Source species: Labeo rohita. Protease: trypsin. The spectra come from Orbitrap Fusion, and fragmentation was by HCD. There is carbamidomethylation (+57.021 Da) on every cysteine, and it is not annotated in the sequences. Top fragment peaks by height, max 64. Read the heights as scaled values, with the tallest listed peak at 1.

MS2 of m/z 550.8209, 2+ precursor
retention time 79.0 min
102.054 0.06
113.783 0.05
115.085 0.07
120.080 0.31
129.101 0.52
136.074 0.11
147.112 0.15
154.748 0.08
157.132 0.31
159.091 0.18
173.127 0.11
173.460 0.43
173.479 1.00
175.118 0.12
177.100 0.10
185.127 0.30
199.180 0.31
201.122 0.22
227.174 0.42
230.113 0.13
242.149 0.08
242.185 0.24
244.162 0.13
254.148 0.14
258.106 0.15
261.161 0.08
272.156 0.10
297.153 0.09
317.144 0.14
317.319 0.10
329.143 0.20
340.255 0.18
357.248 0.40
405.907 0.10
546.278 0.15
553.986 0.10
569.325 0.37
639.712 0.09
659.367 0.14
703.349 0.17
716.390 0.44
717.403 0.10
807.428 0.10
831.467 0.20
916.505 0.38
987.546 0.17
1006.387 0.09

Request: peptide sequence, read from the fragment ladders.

Charge 2+ and m/z 550.8209 put the neutral mass of the precursor at 1099.627 Da.

y ladder, read from the C-terminal end, beginning with water plus a proton (19.018):
y1 147.112: +128.094 = K
y3 357.248: +210.136 = a gap consistent with L/I + P
y5 569.325: +212.077 = a gap consistent with D + P
y6 716.390: +147.065 = F
y8 916.505: +200.115 = a gap consistent with L/I + S, or T + V
y9 987.546: +71.041 = A
How far from the last y ion to MH+? 113.09 = L/I

b-ion series, N-terminus onward, starting at 1.007 (a proton):
b2 185.127: +184.120 = a gap consistent with A + L/I
b3 272.156: +87.029 = S

Joining the ladders at b 272.156 and y 716.390: 113.10 = L/I

These singly charged ions give only part of the sequence: LASLF[gap 212.077][gap 210.136]K. Leu and Ile weigh the same, so both are written L.

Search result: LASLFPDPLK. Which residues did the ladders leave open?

PD accounts for the 212.077 gap (calc. 212.080).
PL accounts for the 210.136 gap (calc. 210.137).
Peptide mass: 1099.628 Da (calculated).

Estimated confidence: 99%
Fragment ions: y(1)-H2O+ at 129.101 | y(6)+ at 716.390 | y(3)+ at 357.248 | y(8)+ at 916.505 | y(5)+ at 569.325 | imm. F at 120.080 | a(2)+ at 157.132 | b(2)+ at 185.127 | y(2)-H2O+ at 242.185 | y(9)+ at 987.546 | y(1)+ at 147.112 | b(3)-H2O+ at 254.148 | a(3)+ at 244.162 | b(3)+ at 272.156